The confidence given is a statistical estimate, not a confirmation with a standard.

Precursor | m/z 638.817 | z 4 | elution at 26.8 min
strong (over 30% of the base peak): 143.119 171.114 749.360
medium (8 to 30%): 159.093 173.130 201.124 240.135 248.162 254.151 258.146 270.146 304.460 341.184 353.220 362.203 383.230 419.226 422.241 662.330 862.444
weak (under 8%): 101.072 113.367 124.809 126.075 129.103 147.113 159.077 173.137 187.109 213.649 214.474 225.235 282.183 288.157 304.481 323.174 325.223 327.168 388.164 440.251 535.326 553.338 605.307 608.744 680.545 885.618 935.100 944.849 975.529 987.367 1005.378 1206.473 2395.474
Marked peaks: 147.11 -> y1 +K, 248.16 -> y2 +T, 362.20 -> y3 +N, 419.23 -> y4 +G, 605.31 -> y5 +W, 662.33 -> y6 +G, 749.36 -> y7 +S, 862.44 -> y8 +I, 975.53 -> y9 +L, 171.11 -> b2 +VA, 258.15 -> b3 +S, 129.10 -> y1-H2O, 240.14 -> b3-H2O, 353.22 -> b4-H2O, 440.25 -> b5-H2O, 553.34 -> b6-H2O, 143.12 -> a2, 159.08 -> internal-AS, 173.13 -> internal-SI-CO, 201.12 -> internal-SI, 270.15 -> internal-SIS-H2O, 288.16 -> internal-SIS, 388.16 -> internal-SGWG, 101.07 -> Q immonium, 159.09 -> W immonium
Top candidate: VASISLPTSCASAGTQCLISGWGNTK (highly likely)
Protein match: Serine protease 1 (PRSS1, P00760)

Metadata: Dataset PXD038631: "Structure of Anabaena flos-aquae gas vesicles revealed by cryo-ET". Source organism: Dolichospermum flos-aquae 04-10. Recorded for this sample: material: purified gas vesicles; treatment: cross-linker DSSO. Enzymatic digestion was performed using trypsin. Data were collected with HCD fragmentation on Q Exactive HF.